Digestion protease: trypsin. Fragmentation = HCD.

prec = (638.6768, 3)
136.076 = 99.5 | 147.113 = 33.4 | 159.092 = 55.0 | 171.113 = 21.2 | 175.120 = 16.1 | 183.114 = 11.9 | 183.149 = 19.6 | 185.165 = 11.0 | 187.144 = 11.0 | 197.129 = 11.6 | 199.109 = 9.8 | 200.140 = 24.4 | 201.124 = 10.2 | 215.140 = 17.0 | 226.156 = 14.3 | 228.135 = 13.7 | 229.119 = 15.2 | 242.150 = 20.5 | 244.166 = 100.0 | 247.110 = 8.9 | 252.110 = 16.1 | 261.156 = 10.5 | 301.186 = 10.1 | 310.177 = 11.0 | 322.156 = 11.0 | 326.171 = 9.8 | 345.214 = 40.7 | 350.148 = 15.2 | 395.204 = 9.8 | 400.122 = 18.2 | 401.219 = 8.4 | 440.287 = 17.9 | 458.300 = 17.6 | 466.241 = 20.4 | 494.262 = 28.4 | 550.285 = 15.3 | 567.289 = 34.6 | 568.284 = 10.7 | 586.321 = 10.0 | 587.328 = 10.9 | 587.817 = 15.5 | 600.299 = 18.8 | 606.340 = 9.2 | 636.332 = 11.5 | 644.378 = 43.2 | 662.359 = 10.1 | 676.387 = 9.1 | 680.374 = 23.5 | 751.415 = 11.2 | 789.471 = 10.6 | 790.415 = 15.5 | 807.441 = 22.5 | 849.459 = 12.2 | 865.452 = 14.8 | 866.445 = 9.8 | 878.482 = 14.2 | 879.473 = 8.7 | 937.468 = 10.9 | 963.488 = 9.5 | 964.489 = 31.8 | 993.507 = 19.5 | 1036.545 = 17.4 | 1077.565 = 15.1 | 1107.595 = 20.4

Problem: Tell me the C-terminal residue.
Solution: Lysine, K.

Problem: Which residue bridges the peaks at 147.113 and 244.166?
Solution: gap=97.053; residue=proline (P); residue mass=97.053

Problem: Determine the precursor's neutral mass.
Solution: 1913.009 Da = 3 × (m/z − 1.00728).

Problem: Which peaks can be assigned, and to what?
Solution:
m/z 147.113: y1 +K
m/z 244.166: y2 +P
m/z 345.214: y3 +T
m/z 458.300: y4 +L
m/z 644.378: y5 +W
m/z 807.441: y6 +Y
m/z 878.482: y7 +A
m/z 993.507: y8 +D
m/z 242.150: b3 +AGL
m/z 606.340: b6 +INH
m/z 1036.545: b10
m/z 226.156: y2-H2O
m/z 440.287: y4-H2O
m/z 171.113: internal-GL
m/z 187.144: internal-TL-CO
m/z 197.129: internal-TL-H2O
m/z 199.109: internal-TP
m/z 200.140: internal-IN-CO
m/z 201.124: internal-LD-CO
m/z 215.140: internal-TL
m/z 228.135: internal-IN
m/z 229.119: internal-LD
m/z 252.110: internal-NH
m/z 322.156: internal-YW-CO
m/z 350.148: internal-YW
m/z 401.219: internal-WLT
m/z 466.241: internal-INHT
m/z 136.076: immonium Y
m/z 159.092: immonium W

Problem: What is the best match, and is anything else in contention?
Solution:
1. AGLINHTTLDAYWLTPK, 0.99

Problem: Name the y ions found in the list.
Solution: y1, y2, y3, y4, y5, y6, y7 and y8.